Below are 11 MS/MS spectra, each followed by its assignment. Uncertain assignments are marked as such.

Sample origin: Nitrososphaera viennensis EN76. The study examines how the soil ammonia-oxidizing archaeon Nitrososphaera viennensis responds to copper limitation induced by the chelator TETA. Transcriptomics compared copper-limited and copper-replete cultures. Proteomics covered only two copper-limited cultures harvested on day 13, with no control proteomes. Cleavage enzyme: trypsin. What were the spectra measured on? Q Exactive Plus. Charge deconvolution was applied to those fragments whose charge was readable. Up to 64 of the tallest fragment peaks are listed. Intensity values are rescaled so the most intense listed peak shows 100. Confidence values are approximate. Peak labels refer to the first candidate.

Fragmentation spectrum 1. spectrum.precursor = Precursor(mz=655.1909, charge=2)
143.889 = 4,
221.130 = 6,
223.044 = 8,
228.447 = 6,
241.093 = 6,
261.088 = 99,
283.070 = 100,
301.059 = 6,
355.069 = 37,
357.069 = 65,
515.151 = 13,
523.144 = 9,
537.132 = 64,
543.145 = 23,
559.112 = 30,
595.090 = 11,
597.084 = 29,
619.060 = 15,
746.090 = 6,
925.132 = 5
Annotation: no assignments
Call: unknown

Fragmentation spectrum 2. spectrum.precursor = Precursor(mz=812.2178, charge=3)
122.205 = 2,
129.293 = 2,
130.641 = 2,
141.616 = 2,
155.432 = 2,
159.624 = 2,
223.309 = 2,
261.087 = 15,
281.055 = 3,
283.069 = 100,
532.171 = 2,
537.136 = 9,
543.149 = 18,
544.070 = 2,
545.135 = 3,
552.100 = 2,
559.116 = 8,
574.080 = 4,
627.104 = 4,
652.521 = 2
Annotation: no assignments
Call: unknown

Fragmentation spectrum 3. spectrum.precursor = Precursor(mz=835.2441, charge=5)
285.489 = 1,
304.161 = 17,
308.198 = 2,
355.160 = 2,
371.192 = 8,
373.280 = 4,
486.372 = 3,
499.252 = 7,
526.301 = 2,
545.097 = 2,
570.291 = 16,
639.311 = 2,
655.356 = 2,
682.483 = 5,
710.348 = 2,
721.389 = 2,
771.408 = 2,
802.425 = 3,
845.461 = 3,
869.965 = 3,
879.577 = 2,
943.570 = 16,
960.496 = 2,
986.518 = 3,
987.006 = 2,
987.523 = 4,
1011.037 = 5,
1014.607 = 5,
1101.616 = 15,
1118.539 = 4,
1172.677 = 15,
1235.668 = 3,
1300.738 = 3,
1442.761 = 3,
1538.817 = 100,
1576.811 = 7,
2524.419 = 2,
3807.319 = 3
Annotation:
y2: 304.16
y10: 1118.54
y13^2: 721.39
y14: 1538.82
y16^2: 869.97
b6: 655.36
b7: 802.43
b9: 960.50
b14: 1576.81
b15^2: 845.46
b18-H2O^2: 987.01
internal LPP: 308.20
Call: AYGHLLFGTEKYPVIVDSAGTTLSLPPIINGEATKVDER
Probability: 90%
Intensity explained: 52%

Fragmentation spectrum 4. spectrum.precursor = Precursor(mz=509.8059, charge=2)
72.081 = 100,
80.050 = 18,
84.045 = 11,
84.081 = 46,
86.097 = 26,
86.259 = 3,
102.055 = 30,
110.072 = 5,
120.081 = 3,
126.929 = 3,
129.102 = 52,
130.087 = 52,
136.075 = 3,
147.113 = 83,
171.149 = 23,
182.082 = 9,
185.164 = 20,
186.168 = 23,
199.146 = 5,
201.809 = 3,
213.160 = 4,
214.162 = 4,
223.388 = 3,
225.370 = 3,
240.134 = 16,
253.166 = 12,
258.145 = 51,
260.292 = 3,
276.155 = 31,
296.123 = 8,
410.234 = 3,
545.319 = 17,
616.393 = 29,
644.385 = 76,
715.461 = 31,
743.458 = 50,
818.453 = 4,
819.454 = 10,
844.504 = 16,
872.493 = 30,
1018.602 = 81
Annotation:
y1: 147.11
y2: 276.16
b5: 545.32
b6: 644.39
b7: 743.46
b8: 872.49
y1-H2O: 129.10
y1-NH3: 130.09
y2-H2O: 258.15
b2-NH3: 253.17
a6: 616.39
a7: 715.46
a8: 844.50
parent: 1018.60
imm. V: 72.08
imm. E-H2O: 84.05
imm. K-NH3: 84.08
imm. L/I: 86.10
imm. E: 102.06
imm. F: 120.08
Call: IRFAGVVEK
Probability: 75%
Lower-ranked matches: another sequence or form (confidence 25%)

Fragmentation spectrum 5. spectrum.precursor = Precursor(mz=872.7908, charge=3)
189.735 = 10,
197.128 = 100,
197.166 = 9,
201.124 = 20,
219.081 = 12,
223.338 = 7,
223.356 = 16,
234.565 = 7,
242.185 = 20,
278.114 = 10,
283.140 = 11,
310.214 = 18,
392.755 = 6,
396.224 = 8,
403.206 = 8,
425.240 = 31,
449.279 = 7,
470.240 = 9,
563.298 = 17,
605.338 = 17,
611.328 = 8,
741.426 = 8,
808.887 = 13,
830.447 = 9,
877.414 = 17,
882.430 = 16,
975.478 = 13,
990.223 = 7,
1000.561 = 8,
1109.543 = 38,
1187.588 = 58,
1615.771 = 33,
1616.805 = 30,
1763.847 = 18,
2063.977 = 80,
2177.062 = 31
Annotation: no assignments
Call: no confident match

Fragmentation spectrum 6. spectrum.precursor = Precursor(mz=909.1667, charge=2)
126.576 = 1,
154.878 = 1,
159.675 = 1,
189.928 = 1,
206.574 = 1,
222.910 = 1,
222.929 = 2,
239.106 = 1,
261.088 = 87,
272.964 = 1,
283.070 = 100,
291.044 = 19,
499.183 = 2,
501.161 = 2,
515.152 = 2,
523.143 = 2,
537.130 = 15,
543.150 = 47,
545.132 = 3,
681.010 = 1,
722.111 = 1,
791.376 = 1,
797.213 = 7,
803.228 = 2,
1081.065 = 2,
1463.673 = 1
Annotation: no assignments
Call: unidentified

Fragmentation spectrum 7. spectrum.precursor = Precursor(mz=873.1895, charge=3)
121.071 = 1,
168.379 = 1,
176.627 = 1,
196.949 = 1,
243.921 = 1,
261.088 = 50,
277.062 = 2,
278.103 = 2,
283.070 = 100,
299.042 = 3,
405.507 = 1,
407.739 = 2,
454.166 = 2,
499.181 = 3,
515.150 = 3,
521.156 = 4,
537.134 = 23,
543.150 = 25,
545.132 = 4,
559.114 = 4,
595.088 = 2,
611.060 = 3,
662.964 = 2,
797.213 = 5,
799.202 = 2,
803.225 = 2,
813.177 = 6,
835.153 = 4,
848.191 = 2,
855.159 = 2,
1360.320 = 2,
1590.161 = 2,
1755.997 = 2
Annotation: no assignments
Call: unidentified

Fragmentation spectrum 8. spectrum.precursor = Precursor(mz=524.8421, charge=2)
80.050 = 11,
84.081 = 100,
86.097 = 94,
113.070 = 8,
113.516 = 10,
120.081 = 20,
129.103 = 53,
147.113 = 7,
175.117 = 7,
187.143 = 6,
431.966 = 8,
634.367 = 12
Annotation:
y1: 147.11
y1-H2O: 129.10
imm. K-NH3: 84.08
imm. L/I: 86.10
Call: KYGITILLK
Probability: 55%
Lower-ranked matches: another sequence or form (confidence 45%)

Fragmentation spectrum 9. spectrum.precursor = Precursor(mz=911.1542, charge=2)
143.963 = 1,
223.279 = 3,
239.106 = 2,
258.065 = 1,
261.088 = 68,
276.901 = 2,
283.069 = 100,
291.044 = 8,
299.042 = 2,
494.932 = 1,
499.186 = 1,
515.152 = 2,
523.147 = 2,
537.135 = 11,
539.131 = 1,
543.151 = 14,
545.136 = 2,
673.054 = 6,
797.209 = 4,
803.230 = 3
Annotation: no assignments
Call: no peptide assigned

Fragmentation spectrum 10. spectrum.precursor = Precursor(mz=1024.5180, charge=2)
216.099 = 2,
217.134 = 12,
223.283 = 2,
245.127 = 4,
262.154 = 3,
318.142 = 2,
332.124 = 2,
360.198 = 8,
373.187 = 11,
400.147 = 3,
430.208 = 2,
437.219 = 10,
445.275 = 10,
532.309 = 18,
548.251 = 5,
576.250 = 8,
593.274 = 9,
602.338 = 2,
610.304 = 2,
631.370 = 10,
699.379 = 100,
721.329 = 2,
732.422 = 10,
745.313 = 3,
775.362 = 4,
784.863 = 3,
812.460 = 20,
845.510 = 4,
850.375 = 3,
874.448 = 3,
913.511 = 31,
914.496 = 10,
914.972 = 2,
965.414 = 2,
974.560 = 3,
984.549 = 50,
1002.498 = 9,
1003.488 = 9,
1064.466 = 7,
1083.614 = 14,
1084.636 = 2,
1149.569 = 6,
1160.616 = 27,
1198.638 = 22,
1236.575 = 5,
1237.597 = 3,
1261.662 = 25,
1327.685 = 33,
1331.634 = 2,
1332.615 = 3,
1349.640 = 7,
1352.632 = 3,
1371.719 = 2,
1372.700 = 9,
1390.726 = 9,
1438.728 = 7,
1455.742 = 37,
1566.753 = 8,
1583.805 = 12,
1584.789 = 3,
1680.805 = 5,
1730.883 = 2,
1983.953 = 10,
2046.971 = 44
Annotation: no assignments
Call: no reliable match

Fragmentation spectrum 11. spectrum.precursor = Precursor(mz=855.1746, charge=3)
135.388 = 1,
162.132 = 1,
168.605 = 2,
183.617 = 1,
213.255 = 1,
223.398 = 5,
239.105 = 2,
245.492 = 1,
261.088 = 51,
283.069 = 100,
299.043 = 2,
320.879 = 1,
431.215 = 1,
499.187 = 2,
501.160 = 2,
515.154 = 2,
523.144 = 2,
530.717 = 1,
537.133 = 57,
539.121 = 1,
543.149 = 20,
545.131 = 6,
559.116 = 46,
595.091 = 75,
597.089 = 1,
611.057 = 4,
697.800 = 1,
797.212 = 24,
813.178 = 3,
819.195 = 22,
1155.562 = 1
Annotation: no assignments
Call: no peptide assigned